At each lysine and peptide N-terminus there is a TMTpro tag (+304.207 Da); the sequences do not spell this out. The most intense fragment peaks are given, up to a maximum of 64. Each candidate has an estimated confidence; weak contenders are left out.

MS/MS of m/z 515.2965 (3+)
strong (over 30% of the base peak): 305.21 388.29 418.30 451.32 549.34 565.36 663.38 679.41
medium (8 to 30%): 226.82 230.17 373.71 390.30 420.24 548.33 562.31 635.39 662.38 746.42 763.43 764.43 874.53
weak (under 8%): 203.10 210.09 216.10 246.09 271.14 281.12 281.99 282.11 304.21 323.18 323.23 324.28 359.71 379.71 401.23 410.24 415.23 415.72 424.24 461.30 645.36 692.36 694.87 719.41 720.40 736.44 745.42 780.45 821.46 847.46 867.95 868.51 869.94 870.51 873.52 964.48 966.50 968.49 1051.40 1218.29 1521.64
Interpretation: LMNTTNNK
Posterior probability: 99%
Lower-ranked matches: none found
Modifications: only the fixed ones; Elemental formula: C53[13C]14H116N14[15N]4O20S; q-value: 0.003; Observed mass: 1542.868 Da; Order not shown by the fragments: none
Ions assigned: 203.10 = TT internal, 216.10 = NT internal, 246.09 = MN internal, 305.21 = tag ion, 390.30 = a1, 418.30 = b1, 451.32 = y1, 548.33 = y2-NH3, 549.34 = b2, 565.36 = y2, 635.39 = a3, 662.38 = y3-NH3, 663.38 = b3, 679.41 = y3, 736.44 = a4, 746.42 = b4-H2O, 763.43 = y4-NH3, 764.43 = b4, 780.45 = y4, 847.46 = b5-H2O

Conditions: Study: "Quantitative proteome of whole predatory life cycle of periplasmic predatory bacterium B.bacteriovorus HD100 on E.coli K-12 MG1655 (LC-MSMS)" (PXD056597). The sample comes from Bdellovibrio bacteriovorus HD100. Recorded for this sample: strain: HD100 and K-12 MG1655; material: cell pellet; genotype: wild type; medium: Ca/HEPES buffer. Proteins were cut into peptides with trypsin. Mass spectrometer used: Orbitrap Fusion Lumos.